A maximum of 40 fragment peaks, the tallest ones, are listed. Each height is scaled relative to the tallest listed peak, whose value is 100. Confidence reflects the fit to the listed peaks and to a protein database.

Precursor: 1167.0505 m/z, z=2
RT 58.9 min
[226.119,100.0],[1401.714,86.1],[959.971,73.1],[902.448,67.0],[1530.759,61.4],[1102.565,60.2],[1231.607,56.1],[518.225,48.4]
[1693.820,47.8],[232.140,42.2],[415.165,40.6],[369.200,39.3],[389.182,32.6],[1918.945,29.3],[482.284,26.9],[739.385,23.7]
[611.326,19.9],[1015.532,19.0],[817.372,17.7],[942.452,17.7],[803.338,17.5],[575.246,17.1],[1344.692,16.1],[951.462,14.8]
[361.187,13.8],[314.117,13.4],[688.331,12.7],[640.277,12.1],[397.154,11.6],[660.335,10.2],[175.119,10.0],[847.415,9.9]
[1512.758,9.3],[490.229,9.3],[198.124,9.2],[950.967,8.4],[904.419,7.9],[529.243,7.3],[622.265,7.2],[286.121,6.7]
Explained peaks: 175.119 (y1), 232.140 (y2), 369.200 (y3), 482.284 (y4), 611.326 (y5), 739.385 (y6), 902.448 (y7), 1015.532 (y8), 1102.565 (y9), 1231.607 (y10), 1344.692 (y11), 1401.714 (y12), 1530.759 (y13), 1693.820 (y14), 847.415 (y14²⁺), 1918.945 (y16), 959.971 (y16²⁺), 314.117 (b3), 415.165 (b4), 640.277 (b6), 803.338 (b7), 1512.758 (y13-H2O), 950.967 (y16-H2O²⁺), 951.462 (y16-NH3²⁺), 397.154 (b4-H2O), 622.265 (b6-H2O), 286.121 (a3), 198.124 (int PQ-CO), 226.119 (int PQ), 389.182 (int PQY), 490.229 (int TPQY), 518.225 (int PQYE), 575.246 (int PQYEG), 688.331 (int PQYEGL)
Call: C[+39.9949]GLTPQYEGLESIYQELHGR
How sure: moderate, 70%

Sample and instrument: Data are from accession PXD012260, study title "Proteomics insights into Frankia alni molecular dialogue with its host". The sample was prepared from Frankia alni ACN14a. Sample details: strain: ACN14a. The protease used was trypsin. Spectrometer: Q Exactive.